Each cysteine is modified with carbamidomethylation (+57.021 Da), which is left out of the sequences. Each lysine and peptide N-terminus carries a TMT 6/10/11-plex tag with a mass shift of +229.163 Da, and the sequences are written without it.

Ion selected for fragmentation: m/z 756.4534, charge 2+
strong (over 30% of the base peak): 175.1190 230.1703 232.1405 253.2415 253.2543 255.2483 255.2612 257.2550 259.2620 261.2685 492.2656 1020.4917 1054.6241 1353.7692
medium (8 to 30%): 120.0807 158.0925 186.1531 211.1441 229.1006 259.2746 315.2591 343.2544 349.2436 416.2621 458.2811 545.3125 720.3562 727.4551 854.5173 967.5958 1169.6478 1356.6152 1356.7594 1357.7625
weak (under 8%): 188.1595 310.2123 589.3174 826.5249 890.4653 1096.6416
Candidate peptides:
  IDSPLVLEQLR (high, 99%)
Calculated monoisotopic mass: 1510.8922 Da | Matched intensity: 34% | Cleavages seen: 7 of 10 | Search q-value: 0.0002 | Measured neutral mass: 1510.892 Da
Peaks accounted for:
158.0925: y1-NH3
175.1190: y1
230.1703: tag ion
310.2123: PLV internal
315.2591: a1
343.2544: b1
416.2621: y3
458.2811: b2
545.3125: b3
826.5249: a6
854.5173: b6
967.5958: b7
1054.6241: y9
1096.6416: b8
1169.6478: y10

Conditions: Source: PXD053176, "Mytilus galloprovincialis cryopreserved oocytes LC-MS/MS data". Sample from Mytilus galloprovincialis. Sample details: material: oocytes; multiplexed conditions: seawater control, DMSO 1.5 M, ethylene glycol 1.5 M, each cryoprotectant with flash freezing or monitored slow freezing; fraction: 5. The enzyme used for digestion was trypsin. Instrument for these spectra: LTQ Orbitrap Elite.